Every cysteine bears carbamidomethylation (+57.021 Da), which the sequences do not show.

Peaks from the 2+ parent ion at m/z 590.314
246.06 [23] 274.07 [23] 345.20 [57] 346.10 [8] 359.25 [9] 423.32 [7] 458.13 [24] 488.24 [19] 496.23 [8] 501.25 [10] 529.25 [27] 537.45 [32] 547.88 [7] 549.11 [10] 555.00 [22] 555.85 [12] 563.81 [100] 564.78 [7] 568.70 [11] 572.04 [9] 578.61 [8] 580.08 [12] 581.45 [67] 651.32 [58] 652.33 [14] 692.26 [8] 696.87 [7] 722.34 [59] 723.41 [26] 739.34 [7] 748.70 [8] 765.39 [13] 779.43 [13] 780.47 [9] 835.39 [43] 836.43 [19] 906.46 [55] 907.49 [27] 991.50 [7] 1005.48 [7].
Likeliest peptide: CLALAYEALR
Confidence in the match: 0.99
Lower-ranked matches: none
Monoisotopic mass: 1178.6118 Da
Bonds covered: 7 of 9
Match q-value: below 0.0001
From protein: 1-deoxy-D-xylulose 5-phosphate reductoisomerase (dxr, A0AAC9W466)
Observed mass: 1178.613 Da
Peaks accounted for: 581.45 = prec-H2O^2+, 722.34 = y6, 651.32 = y5, 345.20 = b3, 906.46 = y8, 835.39 = y7, 529.25 = b5, 907.49 = y8 isotope, 723.41 = y6 isotope, 458.13 = b4, 274.07 = b2, 246.06 = a2, 488.24 = y4, 836.43 = y7 isotope, 652.33 = y5 isotope, 501.25 = a5 or y9-H2O^2+, 359.25 = y3, 692.26 = b6, 1005.48 = b9

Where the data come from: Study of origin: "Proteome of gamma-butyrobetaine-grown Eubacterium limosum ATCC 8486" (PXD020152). This sample is of Eubacterium limosum origin. Conditions of this sample: strain: ATCC 8486; genome: CP019962.1; material: cells; treatment: gamma-butyrobetaine as growth substrate; dose: 50 mM; medium: defined anaerobic low salt medium. Digested with trypsin. Spectrometer: Orbitrap Fusion. Fragment masses are of low resolution, good to about 0.5 m/z.